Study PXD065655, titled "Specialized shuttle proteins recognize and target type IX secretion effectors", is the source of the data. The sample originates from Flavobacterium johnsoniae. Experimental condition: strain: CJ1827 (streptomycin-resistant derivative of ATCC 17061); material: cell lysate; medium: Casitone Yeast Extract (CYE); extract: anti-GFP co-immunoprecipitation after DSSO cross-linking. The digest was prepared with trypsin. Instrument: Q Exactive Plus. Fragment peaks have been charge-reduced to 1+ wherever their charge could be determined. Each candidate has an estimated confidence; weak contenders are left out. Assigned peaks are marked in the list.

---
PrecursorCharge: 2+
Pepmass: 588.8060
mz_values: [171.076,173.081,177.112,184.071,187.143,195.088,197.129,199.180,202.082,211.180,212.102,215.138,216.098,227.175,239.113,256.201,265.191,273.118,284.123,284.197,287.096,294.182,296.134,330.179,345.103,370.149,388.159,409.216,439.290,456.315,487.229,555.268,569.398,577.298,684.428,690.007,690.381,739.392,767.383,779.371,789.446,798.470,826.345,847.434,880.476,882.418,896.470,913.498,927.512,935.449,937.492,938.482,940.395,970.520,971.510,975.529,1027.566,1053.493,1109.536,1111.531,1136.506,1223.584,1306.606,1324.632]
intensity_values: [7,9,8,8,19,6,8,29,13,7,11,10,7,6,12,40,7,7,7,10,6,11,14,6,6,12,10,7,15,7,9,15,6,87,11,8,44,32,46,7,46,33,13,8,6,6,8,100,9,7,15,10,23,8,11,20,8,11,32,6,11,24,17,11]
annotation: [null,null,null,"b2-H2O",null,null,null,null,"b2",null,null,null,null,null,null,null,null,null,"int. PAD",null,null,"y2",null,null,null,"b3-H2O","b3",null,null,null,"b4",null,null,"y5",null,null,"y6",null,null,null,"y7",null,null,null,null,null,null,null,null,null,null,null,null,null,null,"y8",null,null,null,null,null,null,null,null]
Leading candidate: [+57.0215]-GSWVIPADFK - 65%
Observed mass: 1175.597 Da